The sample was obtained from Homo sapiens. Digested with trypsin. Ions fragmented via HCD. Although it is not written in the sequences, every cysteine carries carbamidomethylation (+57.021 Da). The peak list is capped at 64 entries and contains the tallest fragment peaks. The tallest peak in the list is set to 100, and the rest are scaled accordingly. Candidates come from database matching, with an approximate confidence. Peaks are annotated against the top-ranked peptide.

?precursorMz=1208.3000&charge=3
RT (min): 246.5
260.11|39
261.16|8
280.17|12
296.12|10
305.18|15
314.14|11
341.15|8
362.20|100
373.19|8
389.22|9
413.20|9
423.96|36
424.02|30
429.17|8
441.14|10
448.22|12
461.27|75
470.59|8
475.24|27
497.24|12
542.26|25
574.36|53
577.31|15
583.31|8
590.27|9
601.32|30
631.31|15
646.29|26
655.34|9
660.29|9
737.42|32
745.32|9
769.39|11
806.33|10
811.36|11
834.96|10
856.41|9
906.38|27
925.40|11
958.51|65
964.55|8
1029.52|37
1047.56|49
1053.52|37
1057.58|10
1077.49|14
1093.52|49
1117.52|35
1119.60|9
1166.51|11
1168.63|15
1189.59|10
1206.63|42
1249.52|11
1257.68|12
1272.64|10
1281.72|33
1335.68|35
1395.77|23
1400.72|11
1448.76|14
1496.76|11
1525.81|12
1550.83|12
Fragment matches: y3 +ASK (305.18) | y4 +G (362.20) | y5 +V (461.27) | y6 +L (574.36) | y7 +Y (737.42) | y9 +NL (964.55) | y11 +NQ (1206.63) | y12 +E (1335.68) | y13 +L (1448.76) | b5 (429.17) | b6 +L (542.26) | b7 +L (655.34) | b9 +FR (958.51) | b11 +PL (1168.63) | b12 +L (1281.72) | b13 +N (1395.77) | b15-H2O^2 (834.96) | int(LF) (261.16)
Possible peptides: {"DGGAQLLFRPLLNKYEQETLENQNLYLVGASK with an M+1 precursor": "75%", "DGGAQLLFRPLLNKYEQ(deam)ETLENQNLYLVGASK": "10%"}
A deamidated peptide is hard to tell from a heavier isotope of the unmodified one.
Protein match: Anoctamin-10 (ANO10, Q9NW15)
Organism: Homo sapiens
Observed mass: 3621.878 Da (M+1 peak)